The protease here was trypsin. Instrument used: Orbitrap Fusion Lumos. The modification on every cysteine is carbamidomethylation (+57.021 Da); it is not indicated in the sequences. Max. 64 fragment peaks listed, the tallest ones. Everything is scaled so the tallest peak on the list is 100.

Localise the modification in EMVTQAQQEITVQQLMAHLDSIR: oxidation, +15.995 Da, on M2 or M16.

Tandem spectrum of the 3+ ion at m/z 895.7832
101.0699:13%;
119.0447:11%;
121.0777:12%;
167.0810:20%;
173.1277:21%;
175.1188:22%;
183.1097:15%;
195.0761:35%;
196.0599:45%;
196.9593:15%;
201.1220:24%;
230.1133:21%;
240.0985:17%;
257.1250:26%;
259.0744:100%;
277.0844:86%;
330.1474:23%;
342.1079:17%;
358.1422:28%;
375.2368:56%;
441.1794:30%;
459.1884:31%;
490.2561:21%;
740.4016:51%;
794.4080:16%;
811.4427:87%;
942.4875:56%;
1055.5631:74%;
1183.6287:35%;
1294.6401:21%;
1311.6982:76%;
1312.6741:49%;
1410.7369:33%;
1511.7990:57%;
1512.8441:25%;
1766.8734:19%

With the modification at M2, the peptide reads EM[+15.9949]VTQAQQEITVQQLMAHLDSIR. Placement on M2 fits b2 at 277.0844, y9 at 1055.5631 and y11 at 1311.6982; placement on M16 does not.

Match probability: 99%
Fragment ions:
175.1188 y1
375.2368 y3
490.2561 y4
740.4016 y6
811.4427 y7
942.4875 y8
1055.5631 y9
1183.6287 y10
1311.6982 y11
1410.7369 y12
1511.7990 y13
277.0844 b2
794.4080 y7-NH3
1294.6401 y11-NH3
259.0744 b2-H2O
358.1422 b3-H2O
459.1884 b4-H2O
173.1277 int. VT-CO
201.1220 int. VT
230.1133 int. TQ
257.1250 int. QQ
101.0699 immonium Q